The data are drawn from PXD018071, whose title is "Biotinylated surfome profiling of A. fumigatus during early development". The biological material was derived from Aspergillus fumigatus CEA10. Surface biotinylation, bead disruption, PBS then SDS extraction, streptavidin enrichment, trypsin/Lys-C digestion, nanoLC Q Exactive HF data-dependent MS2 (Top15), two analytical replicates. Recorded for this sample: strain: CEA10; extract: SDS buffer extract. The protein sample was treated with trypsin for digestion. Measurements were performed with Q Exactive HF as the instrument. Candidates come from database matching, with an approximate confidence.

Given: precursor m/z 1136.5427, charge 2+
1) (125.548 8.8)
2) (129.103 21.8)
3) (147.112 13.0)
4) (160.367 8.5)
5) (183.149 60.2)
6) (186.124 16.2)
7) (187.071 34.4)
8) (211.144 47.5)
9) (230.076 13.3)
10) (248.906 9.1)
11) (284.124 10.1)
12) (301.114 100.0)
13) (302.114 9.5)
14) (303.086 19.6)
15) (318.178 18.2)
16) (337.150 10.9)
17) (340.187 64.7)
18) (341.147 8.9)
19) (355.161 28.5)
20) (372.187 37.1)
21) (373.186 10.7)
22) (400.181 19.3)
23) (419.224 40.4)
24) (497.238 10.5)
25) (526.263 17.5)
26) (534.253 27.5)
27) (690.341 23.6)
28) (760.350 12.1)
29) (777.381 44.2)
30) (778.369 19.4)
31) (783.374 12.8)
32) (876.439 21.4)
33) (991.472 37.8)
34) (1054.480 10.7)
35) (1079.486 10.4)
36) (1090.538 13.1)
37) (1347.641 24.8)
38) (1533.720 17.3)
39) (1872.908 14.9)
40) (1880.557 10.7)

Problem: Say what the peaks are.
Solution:
* 147.112 = y(1) +K
* 318.178 = y(3) +GN
* 419.224 = y(4) +T
* 534.253 = y(5) +D
* 690.341 = y(7) +GV
* 777.381 = y(8) +S
* 876.439 = y(9) +V
* 991.472 = y(10) +D
* 1090.538 = y(11) +V
* 1347.641 = y(13) +EQ
* 1533.720 = y(14) +W
* 1872.908 = y(17) +PIE
* 187.071 = b(2) +AD
* 301.114 = b(3) +N
* 400.181 = b(4) +V
* 497.238 = b(5) +P
* 1054.480 = b(9)
* 129.103 = y(1)-H2O
* 760.350 = y(8)-NH3
* 372.187 = a(4)
* 183.149 = int(PI-CO)
* 211.144 = int(PI)
* 230.076 = int(DN)
* 340.187 = int(PIE)
* 526.263 = int(PIEW)

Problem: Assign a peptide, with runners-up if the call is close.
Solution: ADNVPIEWEQVDVSGVDTGNK, 0.99

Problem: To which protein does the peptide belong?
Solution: Isocitrate dehydrogenase [NAD] subunit 1, mitochondrial (IDH1, A0A229WE94), residues 74 to 94.

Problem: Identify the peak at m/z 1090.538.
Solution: The peak at m/z 1090.538 is the ion y(11), which here means the last 11 residues (VDVSGVDTGNK), charge 1+.